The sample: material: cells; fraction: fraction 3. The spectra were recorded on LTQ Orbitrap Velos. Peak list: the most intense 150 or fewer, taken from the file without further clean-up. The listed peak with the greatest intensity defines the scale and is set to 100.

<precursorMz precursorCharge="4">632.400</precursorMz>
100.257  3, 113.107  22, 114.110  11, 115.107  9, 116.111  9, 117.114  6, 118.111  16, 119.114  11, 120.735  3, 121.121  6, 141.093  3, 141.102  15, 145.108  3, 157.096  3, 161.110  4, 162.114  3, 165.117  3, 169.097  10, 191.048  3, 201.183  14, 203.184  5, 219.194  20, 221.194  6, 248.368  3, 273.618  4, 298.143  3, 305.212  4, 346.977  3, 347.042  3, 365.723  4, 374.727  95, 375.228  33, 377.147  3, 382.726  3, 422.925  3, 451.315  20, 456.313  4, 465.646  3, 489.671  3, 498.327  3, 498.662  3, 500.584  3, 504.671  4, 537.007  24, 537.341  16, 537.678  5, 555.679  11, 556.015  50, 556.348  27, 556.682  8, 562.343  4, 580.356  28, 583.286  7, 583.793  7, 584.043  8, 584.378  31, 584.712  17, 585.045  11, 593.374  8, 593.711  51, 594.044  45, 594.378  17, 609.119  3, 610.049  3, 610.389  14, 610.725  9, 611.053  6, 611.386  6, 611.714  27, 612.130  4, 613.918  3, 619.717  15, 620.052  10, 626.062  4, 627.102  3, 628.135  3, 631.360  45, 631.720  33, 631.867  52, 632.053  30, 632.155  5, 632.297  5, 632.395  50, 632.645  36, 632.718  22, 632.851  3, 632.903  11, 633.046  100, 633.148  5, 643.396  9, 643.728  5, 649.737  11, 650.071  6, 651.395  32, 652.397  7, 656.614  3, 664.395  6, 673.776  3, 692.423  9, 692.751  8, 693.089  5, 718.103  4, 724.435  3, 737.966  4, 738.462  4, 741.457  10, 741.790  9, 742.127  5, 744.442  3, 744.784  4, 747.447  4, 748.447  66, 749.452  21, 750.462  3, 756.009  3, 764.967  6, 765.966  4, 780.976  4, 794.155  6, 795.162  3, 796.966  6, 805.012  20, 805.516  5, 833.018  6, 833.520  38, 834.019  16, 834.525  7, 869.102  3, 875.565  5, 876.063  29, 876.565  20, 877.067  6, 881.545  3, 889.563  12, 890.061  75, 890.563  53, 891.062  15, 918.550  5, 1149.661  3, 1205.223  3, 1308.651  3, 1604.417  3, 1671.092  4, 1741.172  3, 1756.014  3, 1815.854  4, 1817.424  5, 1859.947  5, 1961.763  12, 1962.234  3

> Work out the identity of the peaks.
113.107: reporter ion; 114.110: reporter ion; 115.107: reporter ion; 116.111: reporter ion; 117.114: reporter ion; 118.111: reporter ion; 119.114: reporter ion; 121.121: reporter ion; 141.102: internal-PA-CO; 169.097: internal-PA; 298.143: internal-PAE; 305.212: tag ion; 365.723: y4-H2O++; 374.727: y4++; 375.228: y4++ iso1; 451.315: y1+; 465.646: b5+++; 537.007: b7+++; 537.341: b7+++ iso1; 537.678: b7+++ iso2; 556.015: b8+++; 556.348: b8+++ iso1; 556.682: b8+++ iso2; 562.343: y2-H2O+; 580.356: y2+; 593.711: b9+++; 594.044: b9+++ iso1; 594.378: b9+++ iso2; 613.918: b3++; 626.062: b10+++; 628.135: precursor-NH3++++; 632.395: precursor++++; 632.645: precursor++++ iso1; 632.903: precursor++++ iso2; 633.148: precursor++++ iso3; 649.737: b11+++; 650.071: b11+++ iso1; 651.395: y3+; 652.397: y3+ iso1; 748.447: y4+; 749.452: y4+ iso1; 750.462: y4+ iso2; 805.012: b7++; 805.516: b7++ iso1; 833.520: b8++; 834.019: b8++ iso1; 834.525: b8++ iso2; 881.545: b9-NH3++; 890.061: b9++; 890.563: b9++ iso1; 891.062: b9++ iso2; 918.550: y6+

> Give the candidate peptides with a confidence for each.
[iTRAQ8plex]-K[iTRAQ8plex]K[iTRAQ8plex]GPAVDGLPAEK[iTRAQ8plex], probability 99%

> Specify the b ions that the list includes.
b3, b5, b7, b8, b9, b10 and b11.

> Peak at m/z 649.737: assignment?
Peak m/z 649.737 -> b11+++: the first 11 residues (KKGPAVDGLPA), charge 3+.